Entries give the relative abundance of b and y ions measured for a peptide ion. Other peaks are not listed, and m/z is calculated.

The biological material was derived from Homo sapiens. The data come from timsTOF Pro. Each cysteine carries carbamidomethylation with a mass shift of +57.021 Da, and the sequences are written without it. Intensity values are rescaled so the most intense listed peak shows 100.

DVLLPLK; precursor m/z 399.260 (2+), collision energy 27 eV
260.197 33 [y2],
328.187 28 [b3],
357.250 100 [y3],
470.334 40 [y4],
583.418 41 [y5]

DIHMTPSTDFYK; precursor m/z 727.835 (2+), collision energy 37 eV
366.177 100 [b3],
457.245 34 [y3],
497.218 74 [b4],
572.271 44 [y4],
598.265 91 [b5],
673.319 41 [y5],
760.351 35 [y6],
782.350 25 [b7],
857.404 61 [y7],
958.452 81 [y8],
998.425 59 [b9],
1089.492 51 [y9],
1145.493 30 [b10],
1226.551 36 [y10],
1308.557 28 [b11]

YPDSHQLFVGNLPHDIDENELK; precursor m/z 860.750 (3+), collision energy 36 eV
260.197 91 [y2],
556.765 75 [y9(2+)],
605.291 63 [y10(2+)],
629.796 57 [b11(2+)],
632.325 5 [y5],
686.338 56 [b12(2+)],
747.352 72 [y6],
747.365 40 [y13(2+)],
796.899 42 [y14(2+)],
841.384 59 [b7],
860.436 100 [y7],
860.908 12 [b15(2+)],
974.963 36 [b17(2+)],
975.463 21 [y8],
1112.522 28 [y9],
1161.027 42 [b20(2+)],
1209.575 12 [y10],
1371.669 26 [b12]

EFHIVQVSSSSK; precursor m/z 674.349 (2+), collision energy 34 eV
408.209 56 [y4],
414.177 7 [b3],
495.241 100 [y5],
527.261 61 [b4],
594.309 71 [y6],
626.330 47 [b5],
722.368 81 [y7],
754.388 21 [b6],
821.436 59 [y8],
853.457 50 [b7],
934.520 73 [y9],
1027.521 39 [b9],
1071.579 70 [y10],
1114.553 27 [b10]

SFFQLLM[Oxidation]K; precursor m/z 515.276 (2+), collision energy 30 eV
235.108 54 [b2],
294.148 47 [y2],
407.232 100 [y3],
520.316 91 [y4],
648.375 53 [y5],
795.443 48 [y6]